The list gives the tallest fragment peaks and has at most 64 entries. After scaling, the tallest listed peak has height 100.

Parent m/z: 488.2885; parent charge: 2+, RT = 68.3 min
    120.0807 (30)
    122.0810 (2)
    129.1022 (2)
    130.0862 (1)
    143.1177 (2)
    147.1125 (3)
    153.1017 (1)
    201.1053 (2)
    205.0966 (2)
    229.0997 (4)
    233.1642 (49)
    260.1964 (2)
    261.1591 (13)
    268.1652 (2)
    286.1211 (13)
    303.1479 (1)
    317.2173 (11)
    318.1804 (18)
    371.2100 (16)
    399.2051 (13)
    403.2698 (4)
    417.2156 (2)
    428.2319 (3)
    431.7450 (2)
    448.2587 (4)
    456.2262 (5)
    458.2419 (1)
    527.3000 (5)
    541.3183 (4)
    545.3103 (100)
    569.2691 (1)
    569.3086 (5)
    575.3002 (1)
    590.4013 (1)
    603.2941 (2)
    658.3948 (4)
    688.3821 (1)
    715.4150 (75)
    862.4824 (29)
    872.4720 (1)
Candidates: {"LFGIPMGIK": "99%"}
Theoretical neutral mass: 974.5623 Da; Mass error: +0.1 ppm; Backbone bonds with an ion: 8 of 8; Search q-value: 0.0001; Measured neutral mass: 974.562 Da; Order not shown by the fragments: none
Annotated peaks:
120.0807 → imm F
129.1022 → y1-H2O
130.0862 → y1-NH3
147.1125 → y1
201.1053 → int(PM-CO)
205.0966 → int(FG)
229.0997 → int(PM)
233.1642 → a2
260.1964 → y2
261.1591 → b2
268.1652 → int(GIP)
286.1211 → int(PMG)
317.2173 → y3
318.1804 → b3
399.2051 → int(GIPM)
431.7450 → y8²⁺
448.2587 → y4
545.3103 → y5
658.3948 → y6
715.4150 → y7
862.4824 → y8

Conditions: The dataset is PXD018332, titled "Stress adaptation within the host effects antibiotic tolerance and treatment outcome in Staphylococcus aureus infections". This one is from Staphylococcus aureus. The study asks how host-mediated stress (acidic pH, neutrophils, murine abscesses) and antibiotic treatment promote antibiotic-tolerant persisters in Staphylococcus aureus. Proteomics of insoluble protein fractions was used to link protein aggregation with dormancy and regrowth. Experimental condition: extract: insoluble protein fraction, trypsin digest. The digest was prepared with trypsin. Spectra were acquired on Q Exactive.